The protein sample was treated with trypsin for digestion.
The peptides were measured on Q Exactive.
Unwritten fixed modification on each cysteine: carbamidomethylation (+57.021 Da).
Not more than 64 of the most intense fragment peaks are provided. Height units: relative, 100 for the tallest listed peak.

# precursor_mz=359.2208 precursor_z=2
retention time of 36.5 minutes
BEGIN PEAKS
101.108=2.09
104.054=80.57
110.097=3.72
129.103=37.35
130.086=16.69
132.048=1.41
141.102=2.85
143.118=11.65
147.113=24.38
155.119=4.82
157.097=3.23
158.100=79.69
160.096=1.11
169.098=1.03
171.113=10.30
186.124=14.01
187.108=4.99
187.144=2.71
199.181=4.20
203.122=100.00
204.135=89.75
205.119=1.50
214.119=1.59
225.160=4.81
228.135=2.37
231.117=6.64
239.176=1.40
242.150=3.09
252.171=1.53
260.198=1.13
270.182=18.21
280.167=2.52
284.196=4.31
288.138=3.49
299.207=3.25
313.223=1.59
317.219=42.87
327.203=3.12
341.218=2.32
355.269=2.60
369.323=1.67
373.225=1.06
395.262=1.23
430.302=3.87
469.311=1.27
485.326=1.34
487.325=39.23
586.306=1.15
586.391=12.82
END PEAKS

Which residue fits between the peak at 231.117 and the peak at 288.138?
A difference of 57.021 is observed; it matches glycine (G), residue mass 57.021.

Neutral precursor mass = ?
From (m/z − 1.00728) × 2 we get 716.427 Da.

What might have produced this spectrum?
MVGLIGK
Assignment confidence: high, 99%

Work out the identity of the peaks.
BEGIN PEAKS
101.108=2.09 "imm K"
104.054=80.57 "imm M"
110.097=3.72 "?"
129.103=37.35 "y1-H2O"
130.086=16.69 "y1-NH3"
132.048=1.41 "?"
141.102=2.85 "?"
143.118=11.65 "internal GL-CO"
147.113=24.38 "y1"
155.119=4.82 "?"
157.097=3.23 "internal VG"
158.100=79.69 "?"
160.096=1.11 "?"
169.098=1.03 "?"
171.113=10.30 "internal GL"
186.124=14.01 "y2-H2O"
187.108=4.99 "y2-NH3"
187.144=2.71 "?"
199.181=4.20 "?"
203.122=100.00 "a2"
204.135=89.75 "y2"
205.119=1.50 "?"
214.119=1.59 "?"
225.160=4.81 "?"
228.135=2.37 "?"
231.117=6.64 "b2"
239.176=1.40 "?"
242.150=3.09 "?"
252.171=1.53 "?"
260.198=1.13 "?"
270.182=18.21 "internal VGL"
280.167=2.52 "?"
284.196=4.31 "internal GLI"
288.138=3.49 "b3"
299.207=3.25 "y3-H2O"
313.223=1.59 "?"
317.219=42.87 "y3"
327.203=3.12 "?"
341.218=2.32 "internal GLIG"
355.269=2.60 "?"
369.323=1.67 "?"
373.225=1.06 "?"
395.262=1.23 "?"
430.302=3.87 "y4"
469.311=1.27 "?"
485.326=1.34 "?"
487.325=39.23 "y5"
586.306=1.15 "?"
586.391=12.82 "y6"
END PEAKS

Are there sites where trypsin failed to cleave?
No, none.

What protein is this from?
Large ribosomal subunit protein uL3 (rplC, A0A0B7H2S9, Treponema phagedenis), residues 1 to 7 (other genes whose proteins hold it: 1).

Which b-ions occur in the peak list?
b2 and b3.

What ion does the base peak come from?
That's a2 at m/z 203.122, in other words the first 2 residues (MV), charge 1+, minus CO.